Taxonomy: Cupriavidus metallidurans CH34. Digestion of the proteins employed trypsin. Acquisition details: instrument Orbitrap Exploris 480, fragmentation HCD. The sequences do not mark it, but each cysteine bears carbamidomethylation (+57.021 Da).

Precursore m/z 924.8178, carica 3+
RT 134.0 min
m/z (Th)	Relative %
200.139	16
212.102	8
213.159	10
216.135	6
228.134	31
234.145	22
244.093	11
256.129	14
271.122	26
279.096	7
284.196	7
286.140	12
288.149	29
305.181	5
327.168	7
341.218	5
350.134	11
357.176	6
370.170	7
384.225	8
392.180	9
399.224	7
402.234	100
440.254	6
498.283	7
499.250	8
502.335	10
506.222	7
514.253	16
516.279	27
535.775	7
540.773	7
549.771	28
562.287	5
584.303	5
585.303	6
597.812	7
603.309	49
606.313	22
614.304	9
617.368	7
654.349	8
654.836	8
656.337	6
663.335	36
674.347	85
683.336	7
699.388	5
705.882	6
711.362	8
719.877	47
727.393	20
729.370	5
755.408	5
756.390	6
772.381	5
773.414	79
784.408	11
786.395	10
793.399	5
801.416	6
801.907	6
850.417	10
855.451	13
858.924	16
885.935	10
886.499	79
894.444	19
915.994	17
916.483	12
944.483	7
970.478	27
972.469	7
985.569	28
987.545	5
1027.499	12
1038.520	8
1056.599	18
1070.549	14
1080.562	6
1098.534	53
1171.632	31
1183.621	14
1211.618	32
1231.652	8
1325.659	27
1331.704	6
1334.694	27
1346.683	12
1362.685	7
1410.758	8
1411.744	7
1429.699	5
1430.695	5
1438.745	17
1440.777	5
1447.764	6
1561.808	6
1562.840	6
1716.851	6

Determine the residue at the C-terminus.
Lysine, i.e. K.

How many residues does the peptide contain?
The peptide is 28 residues long.

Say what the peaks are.
234.15 (y2) | 305.18 (y3) | 402.23 (y4) | 516.28 (y5) | 603.31 (y6) | 674.35 (y7) | 773.41 (y8) | 886.50 (y9) | 985.57 (y10) | 1056.60 (y11) | 1171.63 (y12) | 1334.69 (y13) | 1561.81 (y15) | 288.15 (b2) | 614.30 (b6) | 727.39 (b7) | 784.41 (b8) | 855.45 (b9) | 970.48 (b10) | 1027.50 (b11) | 514.25 (b11 2+) | 1098.53 (b12) | 549.77 (b12 2+) | 1211.62 (b13) | 606.31 (b13 2+) | 1325.66 (b14) | 663.34 (b14 2+) | 1438.75 (b15) | 719.88 (b15 2+) | 801.42 (b16 2+) | 1716.85 (b17) | 858.92 (b17 2+) | 894.44 (b18 2+) | 216.14 (y2-H2O) | 384.23 (y4-H2O) | 499.25 (y5-NH3) | 585.30 (y6-H2O) | 656.34 (y7-H2O) | 755.41 (y8-H2O) | 756.39 (y8-NH3) | 271.12 (b2-NH3) | 711.36 (b15-NH3 2+) | 885.94 (b18-NH3 2+) | 1183.62 (a13) | 1410.76 (a15) | 200.14 (LN-CO internal) | 212.10 (NP internal) | 213.16 (VL internal) | 228.13 (LN internal) | 244.09 (GAD internal) | 256.13 (PGT internal) | 279.10 (YD internal) | 284.20 (AVL internal) | 286.14 (DAV internal) | 327.17 (PGTA internal) | 341.22 (LNL internal) | 350.13 (YDA internal) | 357.18 (LGAD internal) | 370.17 (ASNP internal) | 392.18 (LYD internal) | 399.22 (DAVL internal) | 440.25 (PGTAL internal) | 506.22 (NLYD internal)

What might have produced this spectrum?
MRPGTALGADGALNLYDAVLVASNPASK (confidence 99%)

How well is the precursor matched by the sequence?
Calc. m/z 924.8165, error +1.4 ppm.

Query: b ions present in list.
b2, b6, b7, b8, b9, b10, b11, b12, b13, b14, b15, b16, b17 and b18.

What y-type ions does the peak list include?
y2, y3, y4, y5, y6, y7, y8, y9, y10, y11, y12, y13 and y15.

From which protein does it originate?
Periplasmic L-asparaginase II (ansB, Q1LN10), residues 165 to 192.